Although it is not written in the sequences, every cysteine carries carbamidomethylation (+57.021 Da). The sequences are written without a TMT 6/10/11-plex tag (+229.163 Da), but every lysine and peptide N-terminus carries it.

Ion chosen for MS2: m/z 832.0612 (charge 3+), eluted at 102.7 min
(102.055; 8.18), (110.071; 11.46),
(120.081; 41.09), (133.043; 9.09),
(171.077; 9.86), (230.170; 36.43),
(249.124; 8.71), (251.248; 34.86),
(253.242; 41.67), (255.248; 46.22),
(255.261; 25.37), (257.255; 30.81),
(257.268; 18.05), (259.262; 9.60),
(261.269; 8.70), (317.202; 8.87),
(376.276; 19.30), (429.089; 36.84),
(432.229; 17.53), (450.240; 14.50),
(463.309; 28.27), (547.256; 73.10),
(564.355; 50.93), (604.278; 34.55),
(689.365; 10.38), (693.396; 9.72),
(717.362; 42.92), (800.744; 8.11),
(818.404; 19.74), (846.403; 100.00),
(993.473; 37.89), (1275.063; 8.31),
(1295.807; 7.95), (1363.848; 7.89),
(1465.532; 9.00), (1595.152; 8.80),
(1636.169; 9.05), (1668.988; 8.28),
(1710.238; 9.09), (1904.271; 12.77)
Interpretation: SDN(deam)GLEFTSTCSGNTETSK
Assignment confidence: almost certain, 99%
Other contenders: -
Formula: C96[13C]8H166N24[15N]2O42S; Monoisotopic mass: 2493.1583 Da; Error: +1.4 ppm; Intensity explained: 60%; Bonds covered: 11 of 18; From protein: Non-selective voltage-gated ion channel VDAC1 (A0A3Q2CZ33); Organism: Cyprinodon variegatus; Observed mass: 2493.162 Da
Fragment annotation: y1+ (376.276); y2+ (463.309); y3+ (564.355); y4+ (693.396); b1+ (317.202); b2+ (432.229); b3+ (547.256); b4+ (604.278); b5+ (717.362); b6+ (846.403); b7+ (993.473); a5+ (689.365); a6+ (818.404); internal FT (249.124); imm(E) (102.055); imm(F) (120.081); imm(C(cam)) (133.043); intact tag (230.170)

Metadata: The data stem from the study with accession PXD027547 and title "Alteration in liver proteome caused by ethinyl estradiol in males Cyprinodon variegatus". This one is from Cyprinodon variegatus. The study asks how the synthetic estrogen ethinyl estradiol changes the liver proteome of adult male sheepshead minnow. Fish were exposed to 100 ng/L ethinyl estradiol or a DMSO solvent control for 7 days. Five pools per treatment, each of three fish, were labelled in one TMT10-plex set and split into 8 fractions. The sample: run type: fraction series; material: liver; sex: male; TMT mix: 5 ethinyl estradiol 100 ng/L pools and 5 solvent control (DMSO) pools; time: 7 days exposure. Protease used: trypsin. Instrument: LTQ Orbitrap Elite.